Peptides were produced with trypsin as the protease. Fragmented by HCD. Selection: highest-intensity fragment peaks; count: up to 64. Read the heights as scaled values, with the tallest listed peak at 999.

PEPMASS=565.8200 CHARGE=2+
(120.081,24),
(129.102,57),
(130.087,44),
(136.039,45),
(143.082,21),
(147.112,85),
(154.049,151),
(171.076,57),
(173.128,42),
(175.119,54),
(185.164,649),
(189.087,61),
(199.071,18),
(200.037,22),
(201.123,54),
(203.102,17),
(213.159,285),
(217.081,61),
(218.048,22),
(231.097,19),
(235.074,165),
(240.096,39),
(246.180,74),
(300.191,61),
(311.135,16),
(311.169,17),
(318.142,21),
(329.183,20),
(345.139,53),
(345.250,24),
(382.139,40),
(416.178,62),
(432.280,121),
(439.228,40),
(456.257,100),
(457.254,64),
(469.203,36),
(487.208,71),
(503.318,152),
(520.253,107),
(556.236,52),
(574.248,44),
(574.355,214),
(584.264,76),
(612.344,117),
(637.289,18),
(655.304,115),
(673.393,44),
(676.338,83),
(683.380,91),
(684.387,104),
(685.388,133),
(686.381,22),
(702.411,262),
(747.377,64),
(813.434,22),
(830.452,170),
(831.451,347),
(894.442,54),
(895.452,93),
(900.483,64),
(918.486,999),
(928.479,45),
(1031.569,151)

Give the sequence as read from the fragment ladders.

The precursor at m/z 565.8200 with charge 2+ has a neutral mass of 1129.625 Da.

From the C-terminus, the y series, with water plus one proton (19.018) as its origin:
y1 147.112: +128.094 = K
y2 246.180: +99.068 = V
y3 345.250: +99.070 = V
y4 432.280: +87.030 = S
y5 503.318: +71.038 = A
y6 574.355: +71.037 = A
y7 702.411: +128.056 = Q
y8 831.451: +129.040 = perhaps E
y9 918.486: +87.035 = S
y10 1031.569: +113.083 = L/I
What remains between the final y ion and the whole peptide (MH+)? 99.06 = V

With a proton (1.007) as the starting point, the b ladder from the N-terminus reads:
b2 213.159: +212.152 = possibly L/I + V
b3 300.191: +87.032 = S

The steps fix VLS[gap 129.040]QAASVVK, where a mass stands for residues that they leave open. L stands for leucine or isoleucine, which have the same mass.

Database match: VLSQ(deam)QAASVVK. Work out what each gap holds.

Q(deam) weighs 129.043, for the gap of 129.040.
Peptide mass: 1129.634 Da (calculated).

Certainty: 90%
Peak assignments:
147.112 y1
246.180 y2
345.250 y3
432.280 y4
503.318 y5
574.355 y6
702.411 y7
831.451 y8
918.486 y9
1031.569 y10
213.159 b2
300.191 b3
129.102 y1-18
130.087 y1-17
685.388 y7-17
900.483 y9-18
185.164 a2
143.082 internal AA
173.128 internal LS-28
189.087 internal SQ(deam)-28
199.071 internal SQ(deam)-18
201.123 internal LS
217.081 internal SQ(deam)
329.183 internal AASV
345.139 internal SQ(deam)Q
416.178 internal SQ(deam)QA